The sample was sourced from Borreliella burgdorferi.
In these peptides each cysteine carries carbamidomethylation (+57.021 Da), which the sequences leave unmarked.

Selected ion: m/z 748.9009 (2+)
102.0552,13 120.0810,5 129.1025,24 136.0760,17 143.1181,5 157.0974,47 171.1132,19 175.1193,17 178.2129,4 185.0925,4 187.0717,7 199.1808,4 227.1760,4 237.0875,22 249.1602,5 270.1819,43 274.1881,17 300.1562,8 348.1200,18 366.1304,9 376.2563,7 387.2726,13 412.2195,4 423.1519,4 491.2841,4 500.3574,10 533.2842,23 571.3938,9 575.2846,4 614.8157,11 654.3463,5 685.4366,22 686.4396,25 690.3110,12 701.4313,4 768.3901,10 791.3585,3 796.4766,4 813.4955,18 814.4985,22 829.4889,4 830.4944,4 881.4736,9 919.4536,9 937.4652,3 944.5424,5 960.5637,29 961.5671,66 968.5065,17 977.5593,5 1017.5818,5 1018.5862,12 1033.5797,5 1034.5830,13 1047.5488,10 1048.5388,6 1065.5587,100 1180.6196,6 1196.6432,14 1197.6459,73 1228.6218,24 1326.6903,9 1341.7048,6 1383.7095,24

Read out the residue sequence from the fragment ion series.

The neutral mass of the precursor (m/z 748.9009, 2+) is 1495.787 Da.

y ladder as read from the C-terminus, with water plus a proton (19.018) as the base:
y? 376.2563: +357.2385 = residues not identified by this step
y? 491.2841: +115.0278 = D
y? 654.3463: +163.0622 = Y
y? 768.3901: +114.0438 = N
y? 881.4736: +113.0835 = L/I
y? 968.5065: +87.0329 = S
y? 1065.5587: +97.0522 = P
y? 1228.6218: +163.0631 = Y
y? 1341.7048: +113.0830 = L/I
Remainder from the last y ion to MH+: 155.09 = L/I with the terminal +42.01

The steps fix (+42.01)-LLYPSLNYD(357.2385 Da), where a mass stands for residues that they leave open. Each L may be isoleucine.

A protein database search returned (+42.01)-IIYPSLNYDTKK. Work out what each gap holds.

357.2385: TKK, 357.238 by calculation
Its calculated mass is 1495.792 Da, and the precursor gives 1495.787.

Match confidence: 99%
Explained peaks:
ion	m/z
y9+	1065.5587
y1-H2O+	129.1025
y10+	1228.6218
y9++	533.2842
y8+	968.5065
immonium Y	136.0760
internal PSLNYD	690.3110
y10++	614.8157
y9-H2O+	1047.5488
y6+	768.3901
y7+	881.4736
y3+	376.2563
y11+	1341.7048
y9-NH3+	1048.5388
y5+	654.3463
y4+	491.2841
internal PSLN	412.2195
internal PSLNY	575.2846